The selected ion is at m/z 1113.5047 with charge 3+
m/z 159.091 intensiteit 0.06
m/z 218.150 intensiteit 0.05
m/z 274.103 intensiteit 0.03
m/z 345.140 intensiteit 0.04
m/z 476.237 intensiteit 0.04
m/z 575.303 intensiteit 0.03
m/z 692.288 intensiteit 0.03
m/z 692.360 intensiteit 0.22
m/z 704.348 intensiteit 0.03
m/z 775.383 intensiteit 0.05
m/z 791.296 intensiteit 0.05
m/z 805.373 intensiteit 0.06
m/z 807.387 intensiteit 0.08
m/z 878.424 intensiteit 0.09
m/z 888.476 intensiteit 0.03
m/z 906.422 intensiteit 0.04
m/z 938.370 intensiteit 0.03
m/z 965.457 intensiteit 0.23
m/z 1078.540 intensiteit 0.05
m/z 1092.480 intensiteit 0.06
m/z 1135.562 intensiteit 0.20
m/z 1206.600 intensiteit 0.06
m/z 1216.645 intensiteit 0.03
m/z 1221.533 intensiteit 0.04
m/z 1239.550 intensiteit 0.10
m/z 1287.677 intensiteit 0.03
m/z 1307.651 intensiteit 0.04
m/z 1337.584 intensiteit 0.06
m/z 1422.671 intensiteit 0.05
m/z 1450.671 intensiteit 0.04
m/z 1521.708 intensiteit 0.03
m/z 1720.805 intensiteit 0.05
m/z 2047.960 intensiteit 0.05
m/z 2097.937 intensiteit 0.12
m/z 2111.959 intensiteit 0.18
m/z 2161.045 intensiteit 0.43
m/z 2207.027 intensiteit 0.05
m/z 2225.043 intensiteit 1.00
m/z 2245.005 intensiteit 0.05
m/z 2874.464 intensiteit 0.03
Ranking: {"SGDSPSYLTGEFPGDYGWDTAGLSADPETFAK": "high"}
Mods: none
Elemental formula: C149H208N34O54
Calculated monoisotopic mass: 3337.4575 Da
Error: +10.4 ppm
Bond coverage: 12 of 31
Peptide ends: one end was not made by the enzyme
Stretches of unproven order: S1-E11, P13-W18, P27-F30, A31-K32
Fragment annotation: 965.457 (y9), 692.360 (y6), 1135.562 (y11), 2097.937 (y20), 878.424 (y8), 807.387 (y7), 159.091 (W immonium), 1206.600 (y12), 1078.540 (y10), 2245.005 (y21), 1422.671 (y14), 218.150 (y2), 345.140 (internal DTAG), 1307.651 (y13), 274.103 (internal SAD)

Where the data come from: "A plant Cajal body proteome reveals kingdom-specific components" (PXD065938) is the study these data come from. Sample from Nicotiana benthamiana. Conditions of this sample: material: leaf nuclear fractions and isolated Cajal bodies; extract: fluorescence-activated sorted nuclei and particles, crosslink reversed; method: label-free, Orbitrap Exploris 480, top20 HCD; pooled peak list. Digestion was done with trypsin. Fragments with a clear isotope pattern were recalculated as singly charged ions.